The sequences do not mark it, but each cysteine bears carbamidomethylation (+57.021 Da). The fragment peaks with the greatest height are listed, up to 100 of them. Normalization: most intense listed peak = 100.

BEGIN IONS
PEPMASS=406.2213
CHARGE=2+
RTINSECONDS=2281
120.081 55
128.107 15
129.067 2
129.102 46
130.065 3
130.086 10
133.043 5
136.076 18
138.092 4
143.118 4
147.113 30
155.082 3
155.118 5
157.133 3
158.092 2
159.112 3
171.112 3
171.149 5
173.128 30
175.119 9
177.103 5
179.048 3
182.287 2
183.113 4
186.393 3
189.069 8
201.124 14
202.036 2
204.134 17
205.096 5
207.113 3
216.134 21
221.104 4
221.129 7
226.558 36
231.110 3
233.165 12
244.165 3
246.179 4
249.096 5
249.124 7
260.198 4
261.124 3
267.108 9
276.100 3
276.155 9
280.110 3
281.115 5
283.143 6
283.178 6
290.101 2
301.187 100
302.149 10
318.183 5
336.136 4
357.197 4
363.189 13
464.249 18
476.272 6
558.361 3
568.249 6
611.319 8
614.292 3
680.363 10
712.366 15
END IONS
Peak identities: 120.081 -> imm. F, 129.102 -> y1-18, 130.086 -> y1-17, 136.076 -> imm. Y, 147.113 -> y1, 155.082 -> int PG, 173.128 -> a2, 183.113 -> b2-18, 201.124 -> b2, 204.134 -> y2, 221.129 -> int TF-28, 231.110 -> int TF-18, 249.124 -> int TF, 261.124 -> int YP, 283.178 -> y3-18, 301.187 -> y3, 464.249 -> y4, 611.319 -> y5, 712.366 -> y6
First choice: VTFYPGK
Posterior probability: 99%
Other contenders: none in contention
Chemical formula: C40H58N8O10; Mass error: +0.6 ppm; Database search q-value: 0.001; Protein: Probable 2,3-bisphosphoglycerate-independent phosphoglycerate mutase (apgM, A0ABX5QQ66); Position in protein: 153-159; Organism: Fervidobacterium changbaicum

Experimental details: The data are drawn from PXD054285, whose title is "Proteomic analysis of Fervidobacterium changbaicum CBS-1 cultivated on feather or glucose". Species: Fervidobacterium changbaicum. The sample: strain: CBS-1; genome: CP026721. Digestion: trypsin. Measurements were performed with Orbitrap Exploris 480 as the instrument.